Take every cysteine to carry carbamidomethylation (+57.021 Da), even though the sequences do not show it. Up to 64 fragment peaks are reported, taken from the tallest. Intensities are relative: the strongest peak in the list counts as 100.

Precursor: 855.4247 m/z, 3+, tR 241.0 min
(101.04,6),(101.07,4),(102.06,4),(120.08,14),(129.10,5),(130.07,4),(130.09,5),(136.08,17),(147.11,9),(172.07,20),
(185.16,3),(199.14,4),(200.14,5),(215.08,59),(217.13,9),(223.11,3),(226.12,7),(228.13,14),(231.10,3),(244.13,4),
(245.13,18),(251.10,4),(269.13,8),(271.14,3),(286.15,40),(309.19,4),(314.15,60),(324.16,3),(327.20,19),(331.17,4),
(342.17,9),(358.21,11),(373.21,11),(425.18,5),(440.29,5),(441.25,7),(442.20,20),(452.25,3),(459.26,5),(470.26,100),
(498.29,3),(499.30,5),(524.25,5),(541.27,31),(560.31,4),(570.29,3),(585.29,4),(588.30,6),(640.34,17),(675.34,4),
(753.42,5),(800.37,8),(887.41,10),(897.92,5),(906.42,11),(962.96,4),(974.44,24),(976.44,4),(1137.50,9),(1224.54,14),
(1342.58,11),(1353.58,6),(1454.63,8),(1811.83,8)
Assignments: y1 +K 147.11; y3 +PE 373.21; y4 +P 470.26; y5 +D 585.29; y7 +SQ 800.37; y8 +S 887.41; y9 +S 974.44; y10 +Y 1137.50; y11 +S 1224.54; y12 +E 1353.58; y13 +T 1454.63; y16 +PFL 1811.83; y16^2 906.42; y17^2 +I 962.96; b1 +(+43.01)-G 101.04; b2 +N 215.08; b3 +V 314.15; b4 +Q 442.20; b5 +V 541.27; b6 +V 640.34; b7 +I 753.42; y1-H2O 129.10; y1-NH3 130.09; y2-NH3^2 130.07; y4-H2O 452.25; b4-NH3 425.18; b5-NH3 524.25; a3 286.15; VV internal 199.14; VQ-CO internal 200.14; PF-CO internal 217.13; SY-CO internal 223.11; VQ internal 228.13; TE internal 231.10; PF internal 245.13; SY internal 251.10; PPE internal 324.16; VQV internal 327.20; IPF internal 358.21; QVVI internal 440.29; NVQV internal 441.25; PFLT internal 459.26; PFLTE internal 588.30; PFLTES internal 675.34; immonium Q 101.07; immonium E 102.06; immonium F 120.08; immonium Y 136.08
Leading candidate: (+43.01)-GNVQVVIPFLTESYSSSQDPPEK
Confidence: 0.99
Modified residues: carbamylation on the N-terminus
Formula: C113H174N28O40
Calculated mass: 2563.2442 Da
Precursor error: +3.1 ppm
Matched intensity: 87%
Backbone bonds with an ion: 18 of 22
Protein: Ubiquitin-like modifier-activating enzyme 1 (UBA1, P22314)
Protein positions: 605-627
Precursor neutral mass: 2563.252 Da

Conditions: Material from Homo sapiens was analysed. Recorded for this sample: material: cell line; strain: TOV112DR. Proteins were proteolysed with trypsin. Precursors were fragmented using HCD.